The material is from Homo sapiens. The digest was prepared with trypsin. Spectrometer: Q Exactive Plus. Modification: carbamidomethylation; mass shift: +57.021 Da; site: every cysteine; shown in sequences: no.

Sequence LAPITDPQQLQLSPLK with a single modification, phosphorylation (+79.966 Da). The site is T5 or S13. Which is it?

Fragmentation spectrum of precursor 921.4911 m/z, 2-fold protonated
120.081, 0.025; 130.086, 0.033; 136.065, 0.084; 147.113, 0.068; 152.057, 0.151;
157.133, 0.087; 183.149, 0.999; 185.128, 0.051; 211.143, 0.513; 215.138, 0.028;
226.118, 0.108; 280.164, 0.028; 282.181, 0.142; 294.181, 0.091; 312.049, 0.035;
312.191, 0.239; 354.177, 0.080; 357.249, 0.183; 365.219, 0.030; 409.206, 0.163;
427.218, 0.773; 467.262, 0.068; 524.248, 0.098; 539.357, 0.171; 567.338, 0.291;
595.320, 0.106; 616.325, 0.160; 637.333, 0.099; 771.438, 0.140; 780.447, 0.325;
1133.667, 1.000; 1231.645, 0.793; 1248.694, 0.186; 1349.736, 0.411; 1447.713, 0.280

Modified at S13: LAPITDPQQLQLS[+79.9663]PLK. There is a fit between y10^2 at 616.325, y5 at 637.333 and y10 at 1231.645 and S13, and none between y10^2 at 616.325, y5 at 637.333 and y10 at 1231.645 and T5.

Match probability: 0.99
Marked peaks: 1133.67 = y10-98, 183.15 = internal PI-28, 1231.65 = y10, 427.22 = internal PITD, 211.14 = internal PI, 1349.74 = y12-98, 780.45 = y14-98^2, 567.34 = y10-98^2, 1447.71 = y12, 312.19 = internal PIT, 1248.69 = y11-98, 357.25 = y3, 539.36 = y5-98, 616.33 = y10^2, 282.18 = b3, 226.12 = internal PQ, 595.32 = internal PQQLQ, 637.33 = y5, 524.25 = y4, 294.18 = internal PIT-18, 157.13 = a2, 354.18 = internal PQQ, 147.11 = y1, 467.26 = internal PQQL, 185.13 = b2, 130.09 = y1-17, 215.14 = internal IT